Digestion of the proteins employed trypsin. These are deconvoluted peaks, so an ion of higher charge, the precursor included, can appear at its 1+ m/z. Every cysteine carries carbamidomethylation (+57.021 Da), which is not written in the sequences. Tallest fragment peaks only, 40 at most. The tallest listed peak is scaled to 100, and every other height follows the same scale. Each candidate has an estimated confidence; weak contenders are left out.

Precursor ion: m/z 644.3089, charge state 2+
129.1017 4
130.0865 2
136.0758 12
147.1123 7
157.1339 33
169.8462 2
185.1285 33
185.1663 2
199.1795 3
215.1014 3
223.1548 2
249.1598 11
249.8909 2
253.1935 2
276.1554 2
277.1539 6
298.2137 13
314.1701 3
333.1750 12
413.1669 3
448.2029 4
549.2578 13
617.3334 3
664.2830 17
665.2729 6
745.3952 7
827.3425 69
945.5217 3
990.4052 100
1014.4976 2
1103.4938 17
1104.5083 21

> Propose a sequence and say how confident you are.
ALIYYDTDGEK (99%)

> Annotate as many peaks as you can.
* 129.1017 = y1-H2O
* 130.0865 = y1-NH3
* 136.0758 = Imm-Y
* 147.1123 = y1
* 157.1339 = a2
* 185.1285 = b2
* 249.1598 = internal IY-CO
* 276.1554 = y2
* 277.1539 = internal IY
* 298.2137 = b3
* 333.1750 = y3
* 448.2029 = y4
* 549.2578 = y5
* 664.2830 = y6
* 827.3425 = y7
* 990.4052 = y8
* 1103.4938 = y9

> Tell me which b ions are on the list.
b2 and b3.